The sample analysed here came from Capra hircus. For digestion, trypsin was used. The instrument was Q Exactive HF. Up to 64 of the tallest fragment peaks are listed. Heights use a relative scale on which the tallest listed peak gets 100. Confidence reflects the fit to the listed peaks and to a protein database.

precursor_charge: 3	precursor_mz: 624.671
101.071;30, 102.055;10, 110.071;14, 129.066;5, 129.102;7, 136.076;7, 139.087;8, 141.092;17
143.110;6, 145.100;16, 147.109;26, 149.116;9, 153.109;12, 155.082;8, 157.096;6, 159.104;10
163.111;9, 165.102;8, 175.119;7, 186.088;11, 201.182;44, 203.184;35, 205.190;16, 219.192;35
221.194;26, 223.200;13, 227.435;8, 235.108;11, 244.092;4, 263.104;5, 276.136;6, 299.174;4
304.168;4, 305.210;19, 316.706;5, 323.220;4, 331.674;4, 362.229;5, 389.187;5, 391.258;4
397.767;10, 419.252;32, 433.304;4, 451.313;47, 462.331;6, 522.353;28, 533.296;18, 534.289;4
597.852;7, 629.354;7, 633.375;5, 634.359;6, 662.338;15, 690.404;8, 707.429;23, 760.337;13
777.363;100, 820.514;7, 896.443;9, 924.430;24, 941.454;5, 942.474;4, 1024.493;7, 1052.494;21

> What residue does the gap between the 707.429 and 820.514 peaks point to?
It works out to 113.085, which fits leucine or isoleucine (L/I) (residue mass 113.084).

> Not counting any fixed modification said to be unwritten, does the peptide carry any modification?
Yes, report an iTRAQ 8-plex tag on the N-terminus and an iTRAQ 8-plex tag on K11.

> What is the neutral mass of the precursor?
Multiplying (m/z − 1.00728) by 3 gives a neutral mass of 1870.991 Da.

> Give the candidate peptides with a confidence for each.
(+304.21)-NNEDFQIGQAK(+304.21)
Estimated confidence: almost certain

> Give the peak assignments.
b4 777.363; y1 451.313; b1 419.252; imm Q 101.071; y2 522.353; b5 924.430; y4 707.429; b6 1052.494; intact tag 305.210; b2 533.296; b3 662.338; b4-NH3 760.337; imm E 102.055; y4-NH3 690.404; a6 1024.493; y5 820.514; y1-H2O 433.304; a1 391.258